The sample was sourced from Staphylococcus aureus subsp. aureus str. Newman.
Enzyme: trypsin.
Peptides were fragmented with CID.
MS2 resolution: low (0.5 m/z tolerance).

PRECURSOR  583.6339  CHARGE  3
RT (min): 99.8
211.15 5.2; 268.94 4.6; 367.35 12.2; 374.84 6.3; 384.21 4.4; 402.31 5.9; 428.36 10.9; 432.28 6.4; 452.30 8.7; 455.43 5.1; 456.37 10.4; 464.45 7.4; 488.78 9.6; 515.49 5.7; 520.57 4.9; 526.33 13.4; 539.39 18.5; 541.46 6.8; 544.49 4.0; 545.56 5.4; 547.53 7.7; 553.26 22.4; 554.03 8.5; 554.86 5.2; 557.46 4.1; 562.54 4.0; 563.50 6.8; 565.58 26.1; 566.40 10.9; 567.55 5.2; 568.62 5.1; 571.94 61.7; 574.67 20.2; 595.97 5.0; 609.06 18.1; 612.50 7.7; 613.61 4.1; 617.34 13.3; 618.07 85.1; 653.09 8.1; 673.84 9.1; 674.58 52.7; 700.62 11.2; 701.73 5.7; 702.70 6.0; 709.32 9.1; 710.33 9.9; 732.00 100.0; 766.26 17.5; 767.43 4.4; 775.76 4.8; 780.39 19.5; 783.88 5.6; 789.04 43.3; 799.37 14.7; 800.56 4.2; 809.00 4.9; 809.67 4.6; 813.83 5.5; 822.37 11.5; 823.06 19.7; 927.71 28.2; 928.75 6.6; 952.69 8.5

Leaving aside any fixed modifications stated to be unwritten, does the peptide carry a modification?
Yes. To be listed: a heavy SILAC label on K10 and a heavy SILAC label on K16.

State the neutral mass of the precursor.
A neutral mass of 1747.880 Da follows from (m/z − 1.00728) × 3.

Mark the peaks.
* 384.21 = b4-H2O
* 402.31 = b4
* 428.36 = y4
* 432.28 = y8^2
* 488.78 = y9^2
* 541.46 = y5
* 553.26 = y10^2
* 609.06 = y11-H2O^2
* 612.50 = y6
* 613.61 = y6 isotope
* 618.07 = y11^2
* 674.58 = y12^2
* 732.00 = y13^2
* 789.04 = y14^2

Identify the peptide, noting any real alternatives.
DGNDLEEIDK(+8)AITTAK(+8)
P(correct): 0.99
Alternative assignments: none close

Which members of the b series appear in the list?
b4.

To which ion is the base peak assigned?
The peak at m/z 732.00 is the ion y13^2, which here means the last 13 residues (DLEEIDKAITTAK), charge 2+.